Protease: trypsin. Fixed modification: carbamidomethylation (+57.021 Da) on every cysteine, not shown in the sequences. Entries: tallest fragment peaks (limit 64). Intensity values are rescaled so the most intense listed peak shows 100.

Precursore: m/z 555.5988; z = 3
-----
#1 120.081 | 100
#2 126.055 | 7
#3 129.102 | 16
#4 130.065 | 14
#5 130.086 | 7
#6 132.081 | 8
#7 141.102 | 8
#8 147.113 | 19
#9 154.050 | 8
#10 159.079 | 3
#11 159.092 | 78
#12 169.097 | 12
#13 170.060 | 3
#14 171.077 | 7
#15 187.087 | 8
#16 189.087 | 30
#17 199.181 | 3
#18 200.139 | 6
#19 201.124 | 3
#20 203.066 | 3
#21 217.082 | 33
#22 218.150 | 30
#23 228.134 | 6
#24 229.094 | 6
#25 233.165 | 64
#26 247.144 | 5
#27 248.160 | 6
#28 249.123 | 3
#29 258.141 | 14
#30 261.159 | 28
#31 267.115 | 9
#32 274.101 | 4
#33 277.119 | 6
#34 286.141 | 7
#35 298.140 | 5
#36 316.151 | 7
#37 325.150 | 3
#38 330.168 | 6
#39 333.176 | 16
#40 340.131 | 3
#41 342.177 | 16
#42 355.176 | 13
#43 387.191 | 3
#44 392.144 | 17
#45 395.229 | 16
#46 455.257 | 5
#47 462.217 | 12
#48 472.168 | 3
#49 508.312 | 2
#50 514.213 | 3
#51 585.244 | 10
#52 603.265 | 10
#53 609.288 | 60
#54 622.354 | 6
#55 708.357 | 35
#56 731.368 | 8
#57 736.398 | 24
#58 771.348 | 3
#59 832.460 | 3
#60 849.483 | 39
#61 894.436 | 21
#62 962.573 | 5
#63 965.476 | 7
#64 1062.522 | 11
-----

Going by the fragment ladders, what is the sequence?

Precursor m/z = 555.5988, charge = 3+, neutral mass = 1663.775 Da.

From a start of water plus a proton (19.018), the y ions read from the C-terminal end:
y1 147.113: +128.095 = K
y2 218.150: +71.037 = A
y3 333.176: +115.026 = D
y4 462.217: +129.041 = E
y5 609.288: +147.071 = F
y6 708.357: +99.069 = V
y7 894.436: +186.079 = W
y8 965.476: +71.040 = A
y9 1062.522: +97.046 = P
The last y ion falls 602.26 short of MH+, which corresponds to a gap that this step does not resolve

b series, reading in from the N-terminus, initial value a proton (1.007):
b2 217.082: +216.075 = a gap, perhaps D + T, or E + S
b3 330.168: +113.086 = L/I
b? 603.265: +273.097 = a gap, perhaps C(+57.02) + L/I, or S + W
b? 771.348: +168.083 = a gap, perhaps A + P

Together the steps give {216.075}L{273.097}PAWVFEDAK, with each open stretch written as its mass. L stands for leucine or isoleucine, which have the same mass.

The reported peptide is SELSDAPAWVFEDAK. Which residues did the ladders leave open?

216.075: SE, 216.075 by calculation
273.097: SDA, 273.096 by calculation
The whole peptide comes to 1663.773 Da, against 1663.775 measured.

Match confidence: 99%
Fragment ions: immonium F at 120.081 | y1-H2O at 129.102 | y1-NH3 at 130.086 | int(AP-CO) at 141.102 | y1 at 147.113 | immonium W at 159.092 | int(AP) at 169.097 | a2 at 189.087 | y2-H2O at 200.139 | y2-NH3 at 201.124 | int(SD) at 203.066 | b2 at 217.082 | y2 at 218.150 | int(VF) at 247.144 | int(FE-CO) at 249.123 | int(SDA) at 274.101 | int(FE) at 277.119 | y3-NH3 at 316.151 | b3 at 330.168 | y3 at 333.176 | int(PAW) at 355.176 | int(LSDA) at 387.191 | int(FED) at 392.144 | y4 at 462.217 | b5-H2O at 514.213 | b6 at 603.265 | y5 at 609.288 | y6 at 708.357 | b8 at 771.348 | y7 at 894.436 | y8 at 965.476 | y9 at 1062.522